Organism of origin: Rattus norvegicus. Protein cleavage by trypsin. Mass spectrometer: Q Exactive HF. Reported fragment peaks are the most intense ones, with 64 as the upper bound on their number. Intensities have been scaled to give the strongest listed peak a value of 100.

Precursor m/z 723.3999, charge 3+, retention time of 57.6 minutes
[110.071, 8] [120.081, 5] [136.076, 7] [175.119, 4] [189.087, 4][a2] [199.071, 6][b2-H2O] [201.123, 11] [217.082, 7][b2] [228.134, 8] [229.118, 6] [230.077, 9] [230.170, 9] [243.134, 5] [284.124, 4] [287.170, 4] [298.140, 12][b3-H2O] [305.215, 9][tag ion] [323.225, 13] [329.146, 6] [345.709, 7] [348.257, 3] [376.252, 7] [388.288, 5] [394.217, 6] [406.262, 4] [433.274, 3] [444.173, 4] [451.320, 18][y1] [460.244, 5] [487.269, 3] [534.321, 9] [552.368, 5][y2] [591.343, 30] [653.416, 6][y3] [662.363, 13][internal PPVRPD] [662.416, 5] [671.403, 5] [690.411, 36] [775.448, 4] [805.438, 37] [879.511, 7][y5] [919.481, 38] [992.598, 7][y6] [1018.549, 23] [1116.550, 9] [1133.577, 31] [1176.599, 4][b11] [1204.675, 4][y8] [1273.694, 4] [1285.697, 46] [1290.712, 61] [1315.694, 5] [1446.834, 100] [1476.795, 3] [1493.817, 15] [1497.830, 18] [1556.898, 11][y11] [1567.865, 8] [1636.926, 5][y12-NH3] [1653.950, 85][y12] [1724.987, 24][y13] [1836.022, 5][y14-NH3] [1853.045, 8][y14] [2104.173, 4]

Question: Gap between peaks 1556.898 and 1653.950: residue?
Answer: The gap amounts to 97.052; the matching residue is proline (P) at residue mass 97.053.

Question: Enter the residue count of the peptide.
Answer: Number of residues: 17.

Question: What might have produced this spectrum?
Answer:
#1 DTVQAPPVRPDLPETTK(+304.21) - 99%

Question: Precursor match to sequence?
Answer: The calculated m/z is 723.4009, so the error is -1.4 ppm.